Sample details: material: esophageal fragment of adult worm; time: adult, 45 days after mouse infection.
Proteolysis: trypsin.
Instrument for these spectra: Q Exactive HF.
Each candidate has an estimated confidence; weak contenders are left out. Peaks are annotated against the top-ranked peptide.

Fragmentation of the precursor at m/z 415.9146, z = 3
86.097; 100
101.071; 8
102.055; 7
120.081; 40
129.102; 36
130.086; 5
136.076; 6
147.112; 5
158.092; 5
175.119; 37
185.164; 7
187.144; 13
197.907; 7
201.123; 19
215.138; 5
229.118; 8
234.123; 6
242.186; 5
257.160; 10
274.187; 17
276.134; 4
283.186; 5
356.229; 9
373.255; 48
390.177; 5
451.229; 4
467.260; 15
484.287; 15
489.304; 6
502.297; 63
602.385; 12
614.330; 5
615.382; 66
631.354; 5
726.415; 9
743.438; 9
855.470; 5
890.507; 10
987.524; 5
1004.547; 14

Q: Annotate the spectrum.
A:
175.12	y1 +R
274.19	y2 +V
373.26	y3 +V
502.30	y4 +E
615.38	y5 +L
743.44	y6 +Q
890.51	y7 +F
1004.55	y8 +N
242.19	b2 +IK
356.23	b3 +N
631.35	b5 +FQ
158.09	y1-NH3
257.16	y2-NH3
484.29	y4-H2O
726.42	y6-NH3
987.52	y8-NH3
614.33	b5-NH3
855.47	b7-H2O
201.12	int(EV-CO)
229.12	int(EV)
276.13	int(FQ)
390.18	int(NFQ)
86.10	imm L/I
101.07	imm Q
102.06	imm E
120.08	imm F

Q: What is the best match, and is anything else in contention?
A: IKNFQLEVVR
Est. probability: 0.99